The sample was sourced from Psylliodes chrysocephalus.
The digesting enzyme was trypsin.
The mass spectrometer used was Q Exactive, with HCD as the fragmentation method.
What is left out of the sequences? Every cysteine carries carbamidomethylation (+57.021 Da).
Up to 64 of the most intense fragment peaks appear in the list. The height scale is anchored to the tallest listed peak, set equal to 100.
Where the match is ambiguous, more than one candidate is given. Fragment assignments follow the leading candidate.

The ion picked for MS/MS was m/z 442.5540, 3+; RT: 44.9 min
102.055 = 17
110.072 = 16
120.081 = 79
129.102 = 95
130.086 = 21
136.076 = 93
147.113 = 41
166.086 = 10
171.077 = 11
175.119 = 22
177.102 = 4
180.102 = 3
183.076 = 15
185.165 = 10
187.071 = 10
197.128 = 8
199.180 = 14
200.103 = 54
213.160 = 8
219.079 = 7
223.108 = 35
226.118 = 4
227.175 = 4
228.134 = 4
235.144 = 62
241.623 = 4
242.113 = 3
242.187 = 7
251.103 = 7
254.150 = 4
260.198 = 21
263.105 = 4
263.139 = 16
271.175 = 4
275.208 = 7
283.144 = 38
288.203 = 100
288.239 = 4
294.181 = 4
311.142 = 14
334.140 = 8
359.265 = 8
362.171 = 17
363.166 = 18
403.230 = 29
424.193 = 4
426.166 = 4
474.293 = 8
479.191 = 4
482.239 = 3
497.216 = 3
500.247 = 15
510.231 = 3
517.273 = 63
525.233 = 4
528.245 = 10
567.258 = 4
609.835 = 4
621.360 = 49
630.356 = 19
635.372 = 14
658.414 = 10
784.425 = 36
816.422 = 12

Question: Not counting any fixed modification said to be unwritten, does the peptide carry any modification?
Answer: None.

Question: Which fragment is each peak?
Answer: 288.203 is y2; 136.076 is Y immonium; 120.081 is F immonium; 517.273 is y4; 200.103 is b2; 403.230 is y3; 175.119 is y1; 630.356 is y5; 363.166 is b3; 102.055 is E immonium; 183.076 is b2-NH3; 500.247 is y4-NH3; 816.422 is y7; 187.071 is internal-GE; 334.140 is internal-FGE; 271.175 is y2-NH3; 228.134 is internal-LN; 567.258 is b5; 482.239 is a4; 510.231 is b4

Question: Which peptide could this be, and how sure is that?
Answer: AQYFGELNDLR
Reliability: secure, 99%
Could also be: -

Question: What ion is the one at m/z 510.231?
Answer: m/z 510.231 is due to b4, that is, the first 4 residues (AQYF), charge 1+.

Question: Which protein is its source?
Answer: Myosin heavy chain, muscle (PSYICH_LOCUS1747, A0A9P0CBR1), residues 1219 to 1229.

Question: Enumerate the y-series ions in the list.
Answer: y1, y2, y3, y4, y5 and y7.

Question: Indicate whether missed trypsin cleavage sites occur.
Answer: There are none.